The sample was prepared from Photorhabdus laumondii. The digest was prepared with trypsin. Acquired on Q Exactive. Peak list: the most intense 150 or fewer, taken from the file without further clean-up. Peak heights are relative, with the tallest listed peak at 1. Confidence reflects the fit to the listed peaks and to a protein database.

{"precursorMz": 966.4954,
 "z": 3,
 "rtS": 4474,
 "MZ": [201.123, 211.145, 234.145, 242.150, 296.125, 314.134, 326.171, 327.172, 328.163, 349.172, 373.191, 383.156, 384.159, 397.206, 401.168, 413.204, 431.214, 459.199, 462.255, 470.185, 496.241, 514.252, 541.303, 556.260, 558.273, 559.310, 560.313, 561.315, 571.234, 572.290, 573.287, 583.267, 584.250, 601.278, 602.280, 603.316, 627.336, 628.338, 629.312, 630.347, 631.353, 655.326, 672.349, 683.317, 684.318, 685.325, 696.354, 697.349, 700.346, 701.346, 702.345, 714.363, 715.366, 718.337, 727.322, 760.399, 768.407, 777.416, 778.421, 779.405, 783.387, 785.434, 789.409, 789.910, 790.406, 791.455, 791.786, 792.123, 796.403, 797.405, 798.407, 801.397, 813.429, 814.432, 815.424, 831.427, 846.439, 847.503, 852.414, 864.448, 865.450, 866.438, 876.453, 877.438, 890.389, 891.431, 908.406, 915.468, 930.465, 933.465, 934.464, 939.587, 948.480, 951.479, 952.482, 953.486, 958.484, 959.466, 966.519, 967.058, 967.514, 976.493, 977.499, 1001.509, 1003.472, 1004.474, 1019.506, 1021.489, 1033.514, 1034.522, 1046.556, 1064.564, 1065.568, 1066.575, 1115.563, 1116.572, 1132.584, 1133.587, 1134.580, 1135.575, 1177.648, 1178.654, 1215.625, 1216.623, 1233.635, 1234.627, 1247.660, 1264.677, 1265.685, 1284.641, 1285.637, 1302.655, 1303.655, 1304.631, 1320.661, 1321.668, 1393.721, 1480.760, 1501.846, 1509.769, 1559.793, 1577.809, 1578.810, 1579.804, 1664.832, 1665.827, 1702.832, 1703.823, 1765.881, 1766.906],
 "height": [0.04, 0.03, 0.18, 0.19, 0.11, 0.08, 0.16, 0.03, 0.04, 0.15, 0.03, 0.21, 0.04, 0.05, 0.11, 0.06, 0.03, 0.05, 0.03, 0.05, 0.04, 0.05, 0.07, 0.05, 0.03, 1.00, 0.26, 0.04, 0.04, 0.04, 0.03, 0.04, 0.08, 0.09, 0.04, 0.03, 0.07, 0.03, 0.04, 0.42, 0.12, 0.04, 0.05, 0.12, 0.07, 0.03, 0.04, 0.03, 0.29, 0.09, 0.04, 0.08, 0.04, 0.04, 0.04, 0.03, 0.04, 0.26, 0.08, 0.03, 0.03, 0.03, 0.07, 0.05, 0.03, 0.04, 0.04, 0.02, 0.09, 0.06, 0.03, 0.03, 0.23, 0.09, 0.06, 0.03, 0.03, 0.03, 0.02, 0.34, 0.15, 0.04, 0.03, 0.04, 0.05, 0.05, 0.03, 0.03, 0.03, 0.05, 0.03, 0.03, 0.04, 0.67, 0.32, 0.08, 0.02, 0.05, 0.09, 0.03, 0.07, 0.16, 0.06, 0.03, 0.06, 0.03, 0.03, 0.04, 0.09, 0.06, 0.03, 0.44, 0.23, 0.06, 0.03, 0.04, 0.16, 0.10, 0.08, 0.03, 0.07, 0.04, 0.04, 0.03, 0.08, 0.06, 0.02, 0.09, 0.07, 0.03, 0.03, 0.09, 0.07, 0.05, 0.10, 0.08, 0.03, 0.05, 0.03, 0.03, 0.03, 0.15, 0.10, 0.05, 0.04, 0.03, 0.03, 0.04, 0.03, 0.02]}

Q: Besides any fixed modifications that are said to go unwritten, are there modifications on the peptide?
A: The answer is no.

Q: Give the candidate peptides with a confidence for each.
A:
#1 AAVMGGNVIYGVTSPSESLLSSFAPLDSK | 99%

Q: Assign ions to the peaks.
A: 559.31 y5, 951.48 y9, 1064.56 y10, 630.35 y6, 864.45 y8, 952.48 y9 isotope, 700.35 b8, 560.31 y5 isotope, 777.42 y7, 813.43 b9, 1065.57 y10 isotope, 242.15 b3, 234.15 y2, 326.17 internal PLD, 1132.58 b12, 976.49 b10, 865.45 y8 isotope, 349.17 y3, 1577.81 y15, 683.32 b8-NH3, 631.35 y6 isotope, 401.17 internal SPSE, 296.13 internal PSE-H2O, 1578.81 y15 isotope, 1320.66 b14, 1133.59 b12 isotope, 1033.51 b11, 796.40 b9-NH3, 1264.68 y12, 601.28 b7, 814.43 b9 isotope, 1302.66 b14-H2O, 701.35 b8 isotope, 314.13 internal PSE, 778.42 y7 isotope, 1233.64 b13, 1134.58 b12 2nd isotope, 584.25 b7-NH3, 953.49 y9 2nd isotope, 1321.67 b14 isotope, 789.41 y15 2+, 541.30 y5-H2O, 627.34 internal PSESLL, 1177.65 y11, 1303.66 b14-H2O isotope, 1265.69 y12 isotope, 684.32 b8-NH3 isotope, 977.50 b10 isotope, 1066.58 y10 2nd isotope, 797.41 b9-NH3 isotope, 1034.52 b11 isotope, 815.42 b9 2nd isotope, 413.20 internal PLDS, 1234.63 b13 isotope, 1579.80 y15 2nd isotope, 789.91 y15 2+ isotope, 514.25 internal PSESL, 933.47 y9-H2O, 959.47 b10-NH3, 672.35 a8, 1480.76 y14, 397.21 internal APLD, 1178.65 y11 isotope, 201.12 internal VT, 1664.83 y16, 561.32 y5 2nd isotope, 702.35 b8 2nd isotope, 328.16 internal GGNV, 583.27 b7-H2O, 1215.63 b13-H2O, 602.28 b7 isotope, 1665.83 y16 isotope, 1393.72 y13, 462.26 y4, 934.46 y9-H2O isotope, 1046.56 y10-H2O, 1115.56 b12-NH3, 373.19 b4, 327.17 internal PLD isotope, 1765.88 y17, 785.43 a9, 685.33 b8-NH3 2nd isotope, 1216.62 b13-H2O isotope, 211.15 internal PL, 790.41 y15 2+ 2nd isotope, 573.29 a7, 1559.79 y15-H2O, 798.41 b9-NH3 2nd isotope, 628.34 internal PSESLL isotope, 846.44 y8-H2O, 1135.58 b12 3rd isotope, 1766.91 y17 isotope, 1247.66 y12-NH3, 958.48 b10-H2O

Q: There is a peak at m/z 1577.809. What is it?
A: Peak m/z 1577.809 -> y15: the last 15 residues (PSESLLSSFAPLDSK), charge 1+.